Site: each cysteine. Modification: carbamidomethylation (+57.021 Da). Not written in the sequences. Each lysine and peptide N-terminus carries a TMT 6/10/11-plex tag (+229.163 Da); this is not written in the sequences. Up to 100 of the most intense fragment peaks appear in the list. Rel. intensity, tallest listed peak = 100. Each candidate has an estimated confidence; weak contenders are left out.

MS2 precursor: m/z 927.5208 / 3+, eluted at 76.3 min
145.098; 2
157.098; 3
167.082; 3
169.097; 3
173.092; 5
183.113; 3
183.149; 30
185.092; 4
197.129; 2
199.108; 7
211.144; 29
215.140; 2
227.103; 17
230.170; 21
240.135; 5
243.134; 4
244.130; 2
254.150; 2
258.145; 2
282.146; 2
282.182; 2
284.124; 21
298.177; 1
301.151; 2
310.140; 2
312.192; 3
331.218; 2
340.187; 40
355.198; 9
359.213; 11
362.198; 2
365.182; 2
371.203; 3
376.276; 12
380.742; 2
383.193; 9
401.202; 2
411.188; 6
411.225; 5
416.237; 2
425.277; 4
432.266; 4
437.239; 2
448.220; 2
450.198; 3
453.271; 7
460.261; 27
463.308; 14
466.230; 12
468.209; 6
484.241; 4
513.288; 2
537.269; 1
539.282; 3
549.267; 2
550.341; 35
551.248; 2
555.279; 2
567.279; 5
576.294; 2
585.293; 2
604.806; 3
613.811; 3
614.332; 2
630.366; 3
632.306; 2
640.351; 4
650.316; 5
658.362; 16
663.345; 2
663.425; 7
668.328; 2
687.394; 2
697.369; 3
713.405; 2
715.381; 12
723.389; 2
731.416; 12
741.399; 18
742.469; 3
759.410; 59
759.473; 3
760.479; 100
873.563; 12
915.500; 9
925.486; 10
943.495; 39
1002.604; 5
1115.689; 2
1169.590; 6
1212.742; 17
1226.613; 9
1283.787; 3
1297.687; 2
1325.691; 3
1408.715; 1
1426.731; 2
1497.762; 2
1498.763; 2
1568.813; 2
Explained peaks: 376.276 -> y1, 463.308 -> y2, 550.341 -> y3, 663.425 -> y4, 760.479 -> y5, 380.742 -> y5^2, 873.563 -> y6, 1002.604 -> y7, 1115.689 -> y8, 1212.742 -> y9, 1283.787 -> y10, 359.213 -> b1, 460.261 -> b2, 658.362 -> b4, 759.410 -> b5, 943.495 -> b7, 1169.590 -> b9, 1226.613 -> b10, 1325.691 -> b11, 1426.731 -> b12, 1497.762 -> b13, 1568.813 -> b14, 742.469 -> y5-18, 640.351 -> b4-18, 741.399 -> b5-18, 925.486 -> b7-18, 1408.715 -> b12-18, 331.218 -> a1, 432.266 -> a2, 630.366 -> a4, 731.416 -> a5, 915.500 -> a7, 1297.687 -> a11, 145.098 -> int. TA-28, 157.098 -> int. GV, 167.082 -> int. PS-18, 169.097 -> int. AP, 173.092 -> int. TA, 183.149 -> int. PL-28, 185.092 -> int. PS, 199.108 -> int. TP, 211.144 -> int. PL, 215.140 -> int. LE-28, 227.103 -> int. PE, 240.135 -> int. AAP, 243.134 -> int. LE, 244.130 -> int. TAA, 258.145 -> int. GVT, 282.146 -> int. PSP, 282.182 -> int. APL, 284.124 -> int. PEG, 298.177 -> int. PIS, 340.187 -> int. PLE, 383.193 -> int. TPSP, 401.202 -> int. TPTT, 411.188 -> int. PSPE, 411.225 -> int. APLE, 453.271 -> int. PLEI, 468.209 -> int. PSPEG, 484.241 -> int. PTTPS, 555.279 -> int. PEGVTA, 567.279 -> int. PSPEGV, 230.170 -> tag ion, 1498.763 -> b13 iso1
Candidates:
* ETPTTPSPEGVTAAPLEIPISSK | near certain, 99%
Elemental formula: C118[13C]8H208N26[15N]2O41
Error: +5.2 ppm
Share of listed intensity explained: 87%
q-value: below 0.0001
Species: Mus musculus
Measured neutral mass: 2779.541 Da
Order taken from the database: P3-T4, P6-S7, P8-E9

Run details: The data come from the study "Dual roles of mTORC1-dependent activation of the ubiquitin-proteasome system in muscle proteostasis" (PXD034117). Derived from Mus musculus. Sample conditions: material: skeletal muscle. Cleavage enzyme: trypsin. Data acquired on Q Exactive HF.